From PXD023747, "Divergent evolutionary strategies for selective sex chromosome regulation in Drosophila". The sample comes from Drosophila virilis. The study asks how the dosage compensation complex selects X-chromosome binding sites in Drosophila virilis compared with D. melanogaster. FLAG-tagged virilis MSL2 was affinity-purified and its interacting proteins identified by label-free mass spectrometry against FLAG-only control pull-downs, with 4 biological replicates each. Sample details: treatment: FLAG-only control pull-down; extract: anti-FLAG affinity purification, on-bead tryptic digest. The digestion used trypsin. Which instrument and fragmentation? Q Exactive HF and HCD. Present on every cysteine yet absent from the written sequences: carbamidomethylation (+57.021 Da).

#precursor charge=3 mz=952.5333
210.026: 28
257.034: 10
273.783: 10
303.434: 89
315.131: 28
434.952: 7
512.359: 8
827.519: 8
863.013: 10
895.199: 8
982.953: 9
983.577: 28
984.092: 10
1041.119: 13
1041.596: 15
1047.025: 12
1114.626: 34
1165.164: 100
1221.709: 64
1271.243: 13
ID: AGGEVLTFDQLALRSPTGKNTLLLQGR (60%)
Peak annotations: 1165.164: y21(2+); 1221.709: y22(2+); 1114.626: y20(2+); 983.577: y18(2+); 315.131: b4; 1271.243: y23(2+); 863.013: y16(2+)